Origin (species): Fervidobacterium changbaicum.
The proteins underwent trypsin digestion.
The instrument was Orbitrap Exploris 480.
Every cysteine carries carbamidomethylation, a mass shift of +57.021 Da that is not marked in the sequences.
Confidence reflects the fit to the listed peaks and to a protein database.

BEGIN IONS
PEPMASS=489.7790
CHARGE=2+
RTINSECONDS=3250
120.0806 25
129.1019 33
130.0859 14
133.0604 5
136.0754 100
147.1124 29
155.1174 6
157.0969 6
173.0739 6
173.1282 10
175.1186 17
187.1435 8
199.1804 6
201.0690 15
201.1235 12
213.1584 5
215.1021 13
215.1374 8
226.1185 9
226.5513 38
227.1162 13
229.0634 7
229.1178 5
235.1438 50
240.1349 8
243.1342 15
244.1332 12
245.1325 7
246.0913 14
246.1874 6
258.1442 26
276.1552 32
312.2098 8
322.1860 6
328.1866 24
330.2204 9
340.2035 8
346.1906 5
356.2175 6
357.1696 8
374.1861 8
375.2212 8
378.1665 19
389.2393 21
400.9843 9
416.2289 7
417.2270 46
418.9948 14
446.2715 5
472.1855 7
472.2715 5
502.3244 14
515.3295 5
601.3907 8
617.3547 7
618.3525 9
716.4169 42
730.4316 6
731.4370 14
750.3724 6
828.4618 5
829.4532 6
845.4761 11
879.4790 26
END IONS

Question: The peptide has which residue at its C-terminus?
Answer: K = lysine.

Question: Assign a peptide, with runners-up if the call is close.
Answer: VYDVLIEK
Chance of being right: 99%

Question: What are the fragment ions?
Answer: y1-18 (129.1019); y1-17 (130.0859); imm(Y) (136.0754); y1 (147.1124); internal VL (213.1584); internal DV (215.1021); internal IE-28 (215.1374); a2 (235.1438); internal IE (243.1342); y2-18 (258.1442); y2 (276.1552); internal DVL (328.1866); internal LIE (356.2175); b3 (378.1665); y3 (389.2393); y4 (502.3244); y5 (601.3907); y6 (716.4169); y7 (879.4790)

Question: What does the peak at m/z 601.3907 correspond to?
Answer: m/z 601.3907 is due to y5, that is, the last 5 residues (VLIEK), charge 1+.

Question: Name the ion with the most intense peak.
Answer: The m/z 136.0754 peak is imm(Y), meaning the immonium ion of tyrosine.